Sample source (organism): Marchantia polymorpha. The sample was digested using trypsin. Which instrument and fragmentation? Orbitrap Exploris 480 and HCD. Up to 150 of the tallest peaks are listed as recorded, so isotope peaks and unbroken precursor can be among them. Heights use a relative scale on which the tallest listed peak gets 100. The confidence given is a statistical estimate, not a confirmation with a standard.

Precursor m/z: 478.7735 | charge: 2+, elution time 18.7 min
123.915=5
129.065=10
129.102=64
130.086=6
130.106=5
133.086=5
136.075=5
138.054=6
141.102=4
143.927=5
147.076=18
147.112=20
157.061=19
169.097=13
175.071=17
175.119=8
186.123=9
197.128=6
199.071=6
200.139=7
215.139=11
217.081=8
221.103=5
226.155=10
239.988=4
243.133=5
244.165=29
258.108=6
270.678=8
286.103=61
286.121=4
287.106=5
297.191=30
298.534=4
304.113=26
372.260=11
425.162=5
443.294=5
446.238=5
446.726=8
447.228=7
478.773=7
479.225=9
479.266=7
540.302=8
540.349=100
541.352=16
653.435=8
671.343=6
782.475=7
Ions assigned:
147.112 y1
244.165 y2
372.260 y3
443.294 y4
540.349 y5
270.678 y5++
653.435 y6
782.475 y7
175.071 b2
304.113 b3
129.102 y1-H2O
130.086 y1-NH3
226.155 y2-H2O
157.061 b2-H2O
286.103 b3-H2O
147.076 a2
478.773 prec++
141.102 PA-CO internal
169.097 PA internal
199.071 SE-H2O internal
200.139 AK internal
215.139 EI-CO internal
217.081 SE internal
243.133 EI internal
297.191 PAK internal
130.106 y1-H2O isotope
287.106 b3-H2O isotope
541.352 y5 isotope
Match: SSEIPAKPK - confident, 99%
Modified residues: none; Elemental formula: C42H73N11O14; Monoisotopic mass: 955.5338 Da; Backbone bonds with an ion: 7 of 8; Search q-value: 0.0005